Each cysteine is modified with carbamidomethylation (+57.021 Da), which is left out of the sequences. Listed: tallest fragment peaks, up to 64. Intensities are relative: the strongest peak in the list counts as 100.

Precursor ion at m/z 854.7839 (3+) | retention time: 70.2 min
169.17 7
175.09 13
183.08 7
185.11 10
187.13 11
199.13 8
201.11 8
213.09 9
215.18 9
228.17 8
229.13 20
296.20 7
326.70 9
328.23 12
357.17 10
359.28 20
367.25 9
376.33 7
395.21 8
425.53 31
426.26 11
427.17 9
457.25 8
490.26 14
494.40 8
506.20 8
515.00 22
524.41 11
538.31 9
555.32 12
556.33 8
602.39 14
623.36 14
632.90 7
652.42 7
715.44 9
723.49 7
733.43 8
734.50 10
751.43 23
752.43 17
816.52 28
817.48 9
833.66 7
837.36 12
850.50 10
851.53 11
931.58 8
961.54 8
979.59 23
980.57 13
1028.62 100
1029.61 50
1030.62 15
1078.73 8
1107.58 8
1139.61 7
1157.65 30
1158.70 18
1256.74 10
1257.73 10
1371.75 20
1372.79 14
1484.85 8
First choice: QVEPTPVVEVIDVEPDTLQDAIR - very high, 99%
Chemical formula: C112H184N28O40
Monoisotopic mass: 2561.3225 Da
Mass error: +2.9 ppm
Bonds covered: 18 of 22
Source protein: 40S ribosomal protein S12 (Tb10.6k15.2050, Q38AC1)
Residues: 10-32
Taxon: Trypanosoma brucei
Order not shown by the fragments: Q1-V2, P4-T5, Q19-D20, A21-I22
Marked peaks: 175.09 = y1+ | 359.28 = y3+ | 602.39 = y5+ | 715.44 = y6+ | 816.52 = y7+ | 931.58 = y8+ | 1028.62 = y9+ | 515.00 = y9++ | 1157.65 = y10+ | 1256.74 = y11+ | 1371.75 = y12+ | 1484.85 = y13+ | 228.17 = b2+ | 357.17 = b3+ | 555.32 = b5+ | 652.42 = b6+ | 326.70 = b6++ | 751.43 = b7+ | 376.33 = b7++ | 850.50 = b8+ | 979.59 = b9+ | 1078.73 = b10+ | 457.25 = y4-NH3+ | 1139.61 = y10-H2O+ | 538.31 = b5-NH3+ | 733.43 = b7-H2O+ | 961.54 = b9-H2O+ | 723.49 = a7+ | 817.48 = y7+ isotope | 980.57 = b9+ isotope | 1029.61 = y9+ isotope | 1158.70 = y10+ isotope | 1257.73 = y11+ isotope | 1372.79 = y12+ isotope

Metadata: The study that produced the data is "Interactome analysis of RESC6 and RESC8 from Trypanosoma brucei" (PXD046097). Material from Trypanosoma brucei was analysed. Proteins were digested with trypsin. The instrument in this experiment was Orbitrap Fusion Lumos; ions were fragmented by HCD. The fragment scans are low resolution (about ±0.5 m/z).